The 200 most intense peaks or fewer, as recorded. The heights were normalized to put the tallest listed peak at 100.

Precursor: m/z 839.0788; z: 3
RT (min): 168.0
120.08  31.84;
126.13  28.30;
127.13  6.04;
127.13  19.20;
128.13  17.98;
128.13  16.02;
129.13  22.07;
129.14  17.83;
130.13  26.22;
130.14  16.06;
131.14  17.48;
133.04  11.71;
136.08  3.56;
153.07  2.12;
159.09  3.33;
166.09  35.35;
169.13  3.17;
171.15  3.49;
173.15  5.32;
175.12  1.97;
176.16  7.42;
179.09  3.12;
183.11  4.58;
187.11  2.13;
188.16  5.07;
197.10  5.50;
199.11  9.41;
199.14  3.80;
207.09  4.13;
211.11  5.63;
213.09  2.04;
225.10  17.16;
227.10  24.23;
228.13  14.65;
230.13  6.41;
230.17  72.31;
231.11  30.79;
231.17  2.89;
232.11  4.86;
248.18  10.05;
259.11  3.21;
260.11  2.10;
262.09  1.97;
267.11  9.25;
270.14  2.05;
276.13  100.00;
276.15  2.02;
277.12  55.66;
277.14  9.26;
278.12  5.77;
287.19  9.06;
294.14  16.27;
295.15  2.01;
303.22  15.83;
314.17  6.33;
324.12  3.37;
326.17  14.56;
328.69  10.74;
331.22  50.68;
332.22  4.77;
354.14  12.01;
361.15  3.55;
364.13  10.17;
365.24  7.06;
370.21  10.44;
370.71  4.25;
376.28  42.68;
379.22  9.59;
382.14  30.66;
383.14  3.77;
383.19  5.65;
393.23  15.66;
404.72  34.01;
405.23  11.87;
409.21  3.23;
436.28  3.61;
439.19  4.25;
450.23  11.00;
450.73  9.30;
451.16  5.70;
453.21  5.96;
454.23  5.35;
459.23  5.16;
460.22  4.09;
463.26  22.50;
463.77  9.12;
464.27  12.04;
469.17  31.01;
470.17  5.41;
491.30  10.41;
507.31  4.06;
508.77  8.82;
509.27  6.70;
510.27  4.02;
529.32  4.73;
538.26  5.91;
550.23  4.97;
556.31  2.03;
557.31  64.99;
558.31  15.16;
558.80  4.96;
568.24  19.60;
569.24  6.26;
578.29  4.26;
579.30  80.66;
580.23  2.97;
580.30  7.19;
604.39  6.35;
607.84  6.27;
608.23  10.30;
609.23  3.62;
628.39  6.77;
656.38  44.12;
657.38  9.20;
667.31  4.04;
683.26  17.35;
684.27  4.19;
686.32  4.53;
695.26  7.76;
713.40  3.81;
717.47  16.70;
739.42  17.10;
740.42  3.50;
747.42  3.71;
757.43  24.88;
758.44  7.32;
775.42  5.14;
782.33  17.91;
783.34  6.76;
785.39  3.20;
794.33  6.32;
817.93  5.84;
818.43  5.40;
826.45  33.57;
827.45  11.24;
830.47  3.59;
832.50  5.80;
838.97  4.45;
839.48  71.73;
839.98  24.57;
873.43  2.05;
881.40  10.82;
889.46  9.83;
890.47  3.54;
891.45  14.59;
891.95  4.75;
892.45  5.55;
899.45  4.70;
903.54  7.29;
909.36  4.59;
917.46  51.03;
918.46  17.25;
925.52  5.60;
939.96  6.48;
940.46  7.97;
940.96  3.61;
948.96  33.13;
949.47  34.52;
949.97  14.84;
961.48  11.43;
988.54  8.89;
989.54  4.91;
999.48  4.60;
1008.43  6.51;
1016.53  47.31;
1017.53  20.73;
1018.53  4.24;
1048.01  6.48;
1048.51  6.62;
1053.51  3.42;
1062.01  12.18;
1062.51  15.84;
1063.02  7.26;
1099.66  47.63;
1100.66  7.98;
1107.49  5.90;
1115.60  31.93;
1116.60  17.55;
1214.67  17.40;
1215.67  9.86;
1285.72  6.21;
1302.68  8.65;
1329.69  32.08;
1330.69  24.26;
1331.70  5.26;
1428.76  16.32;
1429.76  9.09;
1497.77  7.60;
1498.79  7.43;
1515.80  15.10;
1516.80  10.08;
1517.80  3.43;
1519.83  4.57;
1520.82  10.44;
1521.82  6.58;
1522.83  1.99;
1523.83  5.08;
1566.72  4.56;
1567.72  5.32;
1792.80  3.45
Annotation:
y1 +F	166.09
y2 +Q	294.14
b1 +(tmt)-T	331.22
b3 +PE	557.31
b4 +V	656.38
b5 +T	757.43
b6 +C(cam)	917.46
b7 +V	1016.53
b8 +V	1115.60
b9 +V	1214.67
b10 +D	1329.69
b11 +V	1428.76
b12 +S	1515.80
b14²⁺ +HE	891.45
b15²⁺ +D	948.96
b17²⁺ +PE	1062.01
y2-H2O	276.13
y2-NH3	277.12
b5-H2O	739.42
b6-H2O	899.45
b12-H2O	1497.77
b13-H2O²⁺	817.93
b15-H2O²⁺	939.96
a1	303.22
a3	529.32
a4	628.39
a6	889.46
a7	988.54
internal VVD	314.17
internal PEV	326.17
internal SHE	354.14
internal VTC(cam)	361.15
internal HED-H2O	364.13
internal HED	382.14
internal DVSH	439.19
internal VSHE	453.21
internal PEVQ	454.23
internal VTC(cam)V	460.22
internal SHED	469.17
internal PEVTC(cam)V	686.32
immonium F	120.08
immonium C(cam)	133.04
intact tag	230.17
tag reporter	126.13
tag reporter	127.13
tag reporter	127.13
tag reporter	128.13
tag reporter	128.13
tag reporter	129.13
tag reporter	129.14
tag reporter	130.13
tag reporter	130.14
tag reporter	131.14
intact tag isotope	231.17
y2-H2O isotope	277.14
y2-NH3 isotope	278.12
y2 isotope	295.15
b1 isotope	332.22
internal HED isotope	383.14
internal SHED isotope	470.17
b4 isotope	657.38
b5-H2O isotope	740.42
b5 isotope	758.44
b13-H2O²⁺ isotope	818.43
a6 isotope	890.47
b14²⁺ isotope	891.95
b14²⁺ 2nd isotope	892.45
b6 isotope	918.46
b15-H2O²⁺ isotope	940.46
b15-H2O²⁺ 2nd isotope	940.96
b15²⁺ isotope	949.47
b15²⁺ 2nd isotope	949.97
a7 isotope	989.54
b7 isotope	1017.53
b7 2nd isotope	1018.53
b17²⁺ isotope	1062.51
b17²⁺ 2nd isotope	1063.02
b8 isotope	1116.60
b9 isotope	1215.67
b10 isotope	1330.69
b10 2nd isotope	1331.70
b11 isotope	1429.76
b12 isotope	1516.80
b12 2nd isotope	1517.80
Assignment: (tmt)-TPEVTC(cam)VVVDVSHEDPEVQF
Confidence: near certain
Chemical formula: C107[13C]4H172N25[15N]O38S | Cleavages seen: 16 of 19 | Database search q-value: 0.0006 | Neutral mass: 2514.215 Da | Order not shown by the fragments: P2-E3, H13-E14, P16-E17

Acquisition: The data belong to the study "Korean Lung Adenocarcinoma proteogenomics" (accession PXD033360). Material from Homo sapiens was analysed. Conditions of this sample: material: lung tissue; clinical group: never-smoker lung adenocarcinoma without EGFR or ALK alteration; extract: tryptic peptides, high-pH reversed-phase fraction, global proteome; fraction: 14. For digestion, trypsin was used. Acquisition details: instrument Q Exactive, fragmentation HCD.